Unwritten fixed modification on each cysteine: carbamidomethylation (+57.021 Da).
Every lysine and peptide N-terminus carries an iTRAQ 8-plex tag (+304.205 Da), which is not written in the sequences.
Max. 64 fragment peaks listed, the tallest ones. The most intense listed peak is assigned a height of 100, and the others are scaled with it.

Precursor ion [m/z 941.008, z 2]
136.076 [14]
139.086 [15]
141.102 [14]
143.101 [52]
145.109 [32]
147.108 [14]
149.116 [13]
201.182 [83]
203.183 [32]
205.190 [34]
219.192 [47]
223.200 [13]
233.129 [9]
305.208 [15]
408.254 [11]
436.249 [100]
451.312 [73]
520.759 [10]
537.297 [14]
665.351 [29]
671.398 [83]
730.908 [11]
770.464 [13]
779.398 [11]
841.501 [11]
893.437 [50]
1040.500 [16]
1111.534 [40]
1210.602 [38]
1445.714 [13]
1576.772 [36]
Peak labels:
ion	m/z
y(1)	451.312
y(3)	671.398
y(4)	770.464
y(5)	841.501
b(1)	436.249
b(2)	537.297
b(3)	665.351
b(4)	779.398
b(5)	893.437
b(6)	1040.500
b(7)	1111.534
b(8)	1210.602
a(1)	408.254
Y immonium	136.076
whole tag	305.208
Possible identities: {"MTQNNFAVGYK": 0.99}
Modified residues: only the fixed ones | Chemical formula: C70[13C]14H133N21[15N]2O23S | Intensity explained: 55% | Backbone bonds with an ion: 9 of 10 | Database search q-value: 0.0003 | Protein: Non-selective voltage-gated ion channel VDAC2 (VDAC2, R9RFL9) | Location: 164-174 | Measured neutral mass: 1880.001 Da | Residues whose order the peaks leave open: G9-Y10

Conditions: The protease used was trypsin. Analysis was carried out on Q Exactive.